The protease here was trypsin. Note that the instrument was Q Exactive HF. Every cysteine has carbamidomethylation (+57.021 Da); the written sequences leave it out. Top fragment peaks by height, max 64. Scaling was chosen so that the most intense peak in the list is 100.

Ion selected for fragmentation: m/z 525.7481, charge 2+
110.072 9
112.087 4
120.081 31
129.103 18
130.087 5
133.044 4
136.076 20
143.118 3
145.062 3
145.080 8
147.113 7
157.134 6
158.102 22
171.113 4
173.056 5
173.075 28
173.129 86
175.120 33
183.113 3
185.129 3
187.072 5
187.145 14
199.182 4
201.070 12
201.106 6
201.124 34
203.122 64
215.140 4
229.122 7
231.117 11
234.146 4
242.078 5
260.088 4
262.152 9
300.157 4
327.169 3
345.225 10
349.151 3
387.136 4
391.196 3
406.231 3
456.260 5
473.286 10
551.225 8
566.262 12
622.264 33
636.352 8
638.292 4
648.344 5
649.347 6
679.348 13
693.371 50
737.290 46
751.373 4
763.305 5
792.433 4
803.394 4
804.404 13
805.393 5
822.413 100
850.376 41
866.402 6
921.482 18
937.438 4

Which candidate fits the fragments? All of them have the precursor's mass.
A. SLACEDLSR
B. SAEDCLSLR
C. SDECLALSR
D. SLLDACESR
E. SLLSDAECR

D fits best. Matched b and y ions stand at 4 for A, 3 for B, 2 for C, 8 for D and 4 for E.

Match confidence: 99%
Peak assignments:
y1	175.120
y2	262.152
y3	391.196
y4	551.225
y5	622.264
y6	737.290
y7	850.376
b2	201.124
b2-H2O	183.113
a2	173.129
internal-LDA	300.157
imm. R-NH3	112.087
imm. C(cam)	133.044